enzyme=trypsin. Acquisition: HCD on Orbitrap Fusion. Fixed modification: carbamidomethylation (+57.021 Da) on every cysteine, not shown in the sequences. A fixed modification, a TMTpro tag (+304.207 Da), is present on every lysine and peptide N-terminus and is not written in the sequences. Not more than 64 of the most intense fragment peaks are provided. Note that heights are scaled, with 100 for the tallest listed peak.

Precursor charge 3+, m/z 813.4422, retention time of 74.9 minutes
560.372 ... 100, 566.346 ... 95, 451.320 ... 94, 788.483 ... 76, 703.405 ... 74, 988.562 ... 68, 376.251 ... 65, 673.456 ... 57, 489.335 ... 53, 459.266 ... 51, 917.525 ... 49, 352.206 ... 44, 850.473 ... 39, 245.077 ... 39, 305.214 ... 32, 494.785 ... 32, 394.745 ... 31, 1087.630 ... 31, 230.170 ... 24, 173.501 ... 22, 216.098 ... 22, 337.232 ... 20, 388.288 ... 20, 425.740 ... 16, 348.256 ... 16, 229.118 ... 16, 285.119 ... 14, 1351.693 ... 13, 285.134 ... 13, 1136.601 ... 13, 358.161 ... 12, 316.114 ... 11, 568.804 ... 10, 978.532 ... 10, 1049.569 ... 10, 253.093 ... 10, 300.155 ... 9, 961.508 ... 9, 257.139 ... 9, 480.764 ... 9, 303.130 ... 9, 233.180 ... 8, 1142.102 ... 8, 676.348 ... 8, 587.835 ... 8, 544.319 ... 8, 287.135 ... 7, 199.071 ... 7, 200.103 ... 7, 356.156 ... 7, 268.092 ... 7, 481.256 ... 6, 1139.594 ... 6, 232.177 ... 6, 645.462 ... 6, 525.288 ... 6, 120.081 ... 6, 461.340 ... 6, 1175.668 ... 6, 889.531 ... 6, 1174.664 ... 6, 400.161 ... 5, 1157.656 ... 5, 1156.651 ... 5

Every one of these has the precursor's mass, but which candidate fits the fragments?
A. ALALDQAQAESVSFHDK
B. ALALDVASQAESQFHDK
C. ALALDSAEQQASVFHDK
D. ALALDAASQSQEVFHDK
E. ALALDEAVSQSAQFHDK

Option E. For the b and y ions, the match counts are 11 for A, 12 for B, 11 for C, 11 for D and 22 for E.

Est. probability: 99%
Fragment annotation:
120.081,imm(F)
200.103,internal AQ
216.098,internal SQ
229.118,internal LD
245.077,internal DE
253.093,internal HD
257.139,internal FH-CO
285.119,internal SQS-H2O
285.134,internal FH
287.135,internal QSA
300.155,internal ALD
303.130,internal SQS
305.214,whole tag
316.114,internal DEA
348.256,a1+
352.206,y3++
358.161,internal LDE
376.251,b1+
400.161,internal FHD
425.740,y4++
451.320,y1+
461.340,a2+
480.764,y5-H2O++
481.256,y5-NH3++
489.335,b2+
525.288,y6++
560.372,b3+
566.346,y2+
568.804,y7++
645.462,a4+
673.456,b4+
676.348,y9++
703.405,y3+
788.483,b5+
850.473,y4+
889.531,a6+
917.525,b6+
961.508,y5-NH3+
978.532,y5+
988.562,b7+
1049.569,y6+
1087.630,b8+
1136.601,y7+
1156.651,b9-H2O+
1157.656,b9-H2O+ isotope
1174.664,b9+
1175.668,b9+ isotope
1351.693,y9+